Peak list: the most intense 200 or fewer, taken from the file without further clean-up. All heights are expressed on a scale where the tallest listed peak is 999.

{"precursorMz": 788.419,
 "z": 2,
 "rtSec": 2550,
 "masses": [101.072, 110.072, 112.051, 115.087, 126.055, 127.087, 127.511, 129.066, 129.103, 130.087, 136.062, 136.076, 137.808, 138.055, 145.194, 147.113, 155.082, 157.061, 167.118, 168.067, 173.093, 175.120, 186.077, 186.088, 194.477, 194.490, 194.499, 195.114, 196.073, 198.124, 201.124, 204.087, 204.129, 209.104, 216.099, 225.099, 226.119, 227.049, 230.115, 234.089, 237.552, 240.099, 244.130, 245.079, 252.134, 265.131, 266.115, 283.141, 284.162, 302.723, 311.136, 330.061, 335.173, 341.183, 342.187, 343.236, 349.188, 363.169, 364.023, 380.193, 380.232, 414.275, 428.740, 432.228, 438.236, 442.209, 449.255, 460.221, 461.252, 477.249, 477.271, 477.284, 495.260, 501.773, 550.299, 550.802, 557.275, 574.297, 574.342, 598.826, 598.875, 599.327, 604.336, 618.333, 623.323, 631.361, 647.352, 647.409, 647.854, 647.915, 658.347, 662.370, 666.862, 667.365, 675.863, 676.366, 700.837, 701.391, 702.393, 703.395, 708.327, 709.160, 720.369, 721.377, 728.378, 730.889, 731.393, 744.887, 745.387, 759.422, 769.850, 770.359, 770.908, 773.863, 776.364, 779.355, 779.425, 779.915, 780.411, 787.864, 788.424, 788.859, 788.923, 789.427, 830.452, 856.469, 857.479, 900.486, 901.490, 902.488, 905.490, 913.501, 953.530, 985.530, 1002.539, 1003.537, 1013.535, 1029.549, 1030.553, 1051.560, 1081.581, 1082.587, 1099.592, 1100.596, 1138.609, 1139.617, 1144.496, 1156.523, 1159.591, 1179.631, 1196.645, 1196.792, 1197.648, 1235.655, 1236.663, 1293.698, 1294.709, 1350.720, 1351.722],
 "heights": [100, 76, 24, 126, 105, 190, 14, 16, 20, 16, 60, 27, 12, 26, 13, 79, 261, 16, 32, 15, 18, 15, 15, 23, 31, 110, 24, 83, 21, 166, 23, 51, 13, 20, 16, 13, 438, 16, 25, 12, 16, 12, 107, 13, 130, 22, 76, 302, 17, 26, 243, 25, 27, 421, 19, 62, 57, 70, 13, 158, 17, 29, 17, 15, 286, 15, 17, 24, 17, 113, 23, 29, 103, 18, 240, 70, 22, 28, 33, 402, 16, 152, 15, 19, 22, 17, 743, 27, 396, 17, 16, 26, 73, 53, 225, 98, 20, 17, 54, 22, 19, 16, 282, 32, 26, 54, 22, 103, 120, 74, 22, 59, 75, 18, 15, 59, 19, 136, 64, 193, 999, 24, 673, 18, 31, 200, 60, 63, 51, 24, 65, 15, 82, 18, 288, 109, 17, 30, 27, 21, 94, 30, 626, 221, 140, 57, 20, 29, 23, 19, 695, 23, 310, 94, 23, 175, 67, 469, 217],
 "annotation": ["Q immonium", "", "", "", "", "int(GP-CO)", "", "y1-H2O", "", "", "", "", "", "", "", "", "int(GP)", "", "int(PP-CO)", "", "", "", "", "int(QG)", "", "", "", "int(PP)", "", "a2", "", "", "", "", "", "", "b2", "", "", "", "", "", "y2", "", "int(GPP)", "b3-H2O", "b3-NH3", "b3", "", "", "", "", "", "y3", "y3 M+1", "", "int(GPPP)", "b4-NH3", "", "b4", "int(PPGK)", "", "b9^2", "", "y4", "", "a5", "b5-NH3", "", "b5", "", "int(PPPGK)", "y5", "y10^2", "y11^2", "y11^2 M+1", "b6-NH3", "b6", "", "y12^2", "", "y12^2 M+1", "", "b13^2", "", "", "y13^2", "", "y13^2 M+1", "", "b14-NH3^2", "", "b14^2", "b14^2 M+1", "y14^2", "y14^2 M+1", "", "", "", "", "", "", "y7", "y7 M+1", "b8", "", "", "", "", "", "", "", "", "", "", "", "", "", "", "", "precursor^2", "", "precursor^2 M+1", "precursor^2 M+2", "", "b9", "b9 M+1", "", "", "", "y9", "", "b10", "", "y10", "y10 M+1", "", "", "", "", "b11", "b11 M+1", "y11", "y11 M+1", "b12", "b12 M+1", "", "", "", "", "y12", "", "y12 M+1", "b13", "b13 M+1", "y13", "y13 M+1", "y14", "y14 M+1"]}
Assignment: PQGPPPPGKPQGPPPQ (prob. 0.99)
Modified residues: none
Chemical formula: C72H110N20O20
Theoretical neutral mass: 1574.8205 Da
Intensity explained: 78%
Precursor neutral mass: 1574.823 Da
Residues whose order the peaks leave open: P1-Q2, P15-Q16

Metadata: The sample originates from Homo sapiens. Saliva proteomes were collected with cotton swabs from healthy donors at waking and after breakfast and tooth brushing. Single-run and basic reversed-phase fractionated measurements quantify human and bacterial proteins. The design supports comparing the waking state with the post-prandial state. Sample details: material: saliva; clinical group: healthy; fraction: 3. The method of fragmentation was HCD.